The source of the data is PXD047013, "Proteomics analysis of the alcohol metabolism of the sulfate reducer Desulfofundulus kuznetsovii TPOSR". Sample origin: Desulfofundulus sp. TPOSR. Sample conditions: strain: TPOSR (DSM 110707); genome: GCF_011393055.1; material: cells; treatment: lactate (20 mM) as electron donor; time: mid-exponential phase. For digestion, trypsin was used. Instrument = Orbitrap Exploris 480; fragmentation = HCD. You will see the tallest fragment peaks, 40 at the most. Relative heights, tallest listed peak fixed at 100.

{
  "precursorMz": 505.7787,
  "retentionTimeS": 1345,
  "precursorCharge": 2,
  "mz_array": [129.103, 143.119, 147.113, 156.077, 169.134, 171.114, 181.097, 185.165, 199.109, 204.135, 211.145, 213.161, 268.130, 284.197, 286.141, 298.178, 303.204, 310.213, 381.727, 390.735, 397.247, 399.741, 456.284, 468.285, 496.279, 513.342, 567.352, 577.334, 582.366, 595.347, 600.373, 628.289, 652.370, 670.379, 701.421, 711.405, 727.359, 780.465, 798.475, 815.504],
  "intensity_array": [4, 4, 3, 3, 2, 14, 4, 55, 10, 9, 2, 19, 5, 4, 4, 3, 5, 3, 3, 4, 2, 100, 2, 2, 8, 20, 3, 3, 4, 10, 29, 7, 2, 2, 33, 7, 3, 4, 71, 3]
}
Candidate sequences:
1) AVLVGMGGAVH [0.70]
Neutral mass: 1009.543 Da
Ions assigned:
m/z 143.119: a2
m/z 156.077: y1
m/z 171.114: b2
m/z 284.197: b3
m/z 286.141: y6^2
m/z 628.289: y7
m/z 727.359: y8